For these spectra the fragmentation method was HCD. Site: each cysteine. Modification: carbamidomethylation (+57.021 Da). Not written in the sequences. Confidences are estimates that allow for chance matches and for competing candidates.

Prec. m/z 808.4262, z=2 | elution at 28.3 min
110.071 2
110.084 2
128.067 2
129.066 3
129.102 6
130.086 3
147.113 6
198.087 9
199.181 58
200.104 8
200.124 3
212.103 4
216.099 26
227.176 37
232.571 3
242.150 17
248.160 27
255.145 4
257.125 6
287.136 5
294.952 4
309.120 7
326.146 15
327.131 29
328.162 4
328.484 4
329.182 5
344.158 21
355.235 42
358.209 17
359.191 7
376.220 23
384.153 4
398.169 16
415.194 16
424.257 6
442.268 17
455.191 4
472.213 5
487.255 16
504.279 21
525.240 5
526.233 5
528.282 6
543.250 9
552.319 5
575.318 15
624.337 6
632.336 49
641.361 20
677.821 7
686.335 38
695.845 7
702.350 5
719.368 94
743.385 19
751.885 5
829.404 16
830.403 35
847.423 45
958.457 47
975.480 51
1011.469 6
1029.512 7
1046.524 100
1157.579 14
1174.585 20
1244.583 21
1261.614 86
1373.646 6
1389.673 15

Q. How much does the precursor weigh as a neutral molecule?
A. 1614.838 Da. Working: subtract the proton mass 1.00728 from the m/z, then multiply by 2.

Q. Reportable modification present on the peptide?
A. No, none.

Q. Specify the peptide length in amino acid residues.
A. Length: 15 residues.

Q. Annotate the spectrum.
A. y10 = 1046.52; y7 = 719.37; y12 = 1261.61; a2 = 199.18; y9 = 975.48; y6 = 632.34; y9-NH3 = 958.46; y8 = 847.42; b3 = 355.24; y13-H2O 2+ = 686.34; b2 = 227.18; y8-NH3 = 830.40; y2 = 248.16; internal-QS = 216.10; y3 = 376.22; y4 = 504.28; y12-NH3 = 1244.58; internal-QSQ = 344.16; y11 = 1174.59; b6 = 641.36; y3-H2O = 358.21; internal-LQ = 242.15; b4 = 442.27; y4-NH3 = 487.26; internal-QSQA = 415.19; y13 = 1389.67; y5 = 575.32; internal-QSQ-H2O = 326.15; internal-QS-H2O = 198.09; internal-QA = 200.10; y3-NH3 = 359.19; b4-H2O = 424.26; b6-NH3 = 624.34; y1-H2O = 129.10; y1 = 147.11; internal-QQ = 257.13; b5-H2O = 552.32; y14 2+ = 751.89; internal-LQS = 329.18; internal-SQA = 287.14; internal-QAQ = 328.16; y1-NH3 = 130.09; internal-GA = 129.07

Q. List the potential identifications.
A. LLQSQAQQSGAQQTK
Posterior probability: 99%

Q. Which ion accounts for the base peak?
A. Identity of m/z 1046.524: y10 - the last 10 residues (AQQSGAQQTK), charge 1+.

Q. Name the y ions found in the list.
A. y1, y2, y3, y4, y5, y6, y7, y8, y9, y10, y11, y12, y13 and y14.